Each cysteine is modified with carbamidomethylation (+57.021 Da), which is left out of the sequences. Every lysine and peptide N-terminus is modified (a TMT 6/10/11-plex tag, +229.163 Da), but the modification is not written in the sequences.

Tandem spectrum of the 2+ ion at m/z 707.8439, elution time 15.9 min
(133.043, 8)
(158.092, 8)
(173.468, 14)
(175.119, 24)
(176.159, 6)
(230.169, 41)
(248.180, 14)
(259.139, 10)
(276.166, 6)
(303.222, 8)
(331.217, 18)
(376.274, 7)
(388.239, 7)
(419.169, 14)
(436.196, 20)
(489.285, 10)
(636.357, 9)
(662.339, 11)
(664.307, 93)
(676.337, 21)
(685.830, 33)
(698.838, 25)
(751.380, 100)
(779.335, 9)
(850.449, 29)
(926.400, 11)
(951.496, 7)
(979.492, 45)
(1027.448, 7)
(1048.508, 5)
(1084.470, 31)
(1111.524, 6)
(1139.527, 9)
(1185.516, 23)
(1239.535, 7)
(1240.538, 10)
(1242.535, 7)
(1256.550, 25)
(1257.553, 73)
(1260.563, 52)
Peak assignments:
y_1 +R	175.119
y_2 +T	276.166
y_3 +C	436.196
y_5 +VE	664.307
y_6 +D	779.335
y_7 +F	926.400
y_8 +T	1027.448
y_9 +G	1084.470
b_1 +T	331.217
b_2 +G	388.239
b_3 +T	489.285
b_4 +F	636.357
b_5 +D	751.380
b_6 +V	850.449
b_7 +E	979.492
b_8 +C	1139.527
y_1-NH3	158.092
y_2-NH3	259.139
y_3-NH3	419.169
a_1	303.222
a_7	951.496
a_8	1111.524
precursor-H2O²⁺	698.838
immonium C(cam)	133.043
cleaved tag	230.169
Interpretation: TGTFDVECTR
Probability: 99%
Competing matches: none
Chemical formula: C56[13C]4H96N15[15N]O21S
Calculated mass: 1413.6761 Da
Share of listed intensity explained: 64%
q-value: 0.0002
From protein: non-specific serine/threonine protein kinase (CTHT_0007310, G0RYN4)
Position in protein: 398-407
Neutral mass: 1413.673 Da

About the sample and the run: The analysed material came from Thermochaetoides thermophila. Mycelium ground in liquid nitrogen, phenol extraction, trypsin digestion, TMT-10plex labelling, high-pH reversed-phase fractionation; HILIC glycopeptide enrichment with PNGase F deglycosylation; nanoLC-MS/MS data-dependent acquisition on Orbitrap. Experimental condition: strain: CGMCC 3.17990; material: mycelium; medium: CCM medium; time: 3 days growth; temperature: 30, 50 and 55 °C mixed in one TMT set; fraction: 9. The sample was digested using trypsin. Peptides were fragmented with HCD and the spectra were recorded on Q Exactive Plus.